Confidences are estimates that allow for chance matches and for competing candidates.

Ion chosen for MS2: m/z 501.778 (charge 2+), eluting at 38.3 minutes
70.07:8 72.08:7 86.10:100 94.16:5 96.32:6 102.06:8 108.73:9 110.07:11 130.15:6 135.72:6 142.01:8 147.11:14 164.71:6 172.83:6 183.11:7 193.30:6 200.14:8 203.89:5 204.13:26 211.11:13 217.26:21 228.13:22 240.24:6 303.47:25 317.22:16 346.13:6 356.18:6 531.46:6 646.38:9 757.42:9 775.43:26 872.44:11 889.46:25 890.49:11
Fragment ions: 147.11 y1 +K, 204.13 y2 +G, 317.22 y3 +L, 646.38 y6 +SEI, 775.43 y7 +E, 889.46 y8 +N, 228.13 b2 +LN, 757.42 y7-H2O, 872.44 y8-NH3, 211.11 b2-NH3, 200.14 a2, 346.13 internal ESE, 86.10 immonium L/I, 102.06 immonium E
Match: LNESEILGK
Chance of being right: 0.99
PTMs: none; Chemical formula: C43H75N11O16; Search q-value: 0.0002; Source protein: Cystathionine beta-synthase (Cbs, Q9VRD9); Residues: 459-467; Organism: Drosophila melanogaster; Precursor neutral mass: 1001.541 Da; Order taken from the database: S4-I6

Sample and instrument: Organism: Drosophila melanogaster. Sample conditions: material: cultured cells; medium: Schneider's Drosophila medium; time: 48 h. The protease here was trypsin. Instrument and fragmentation method: Q Exactive HF, HCD.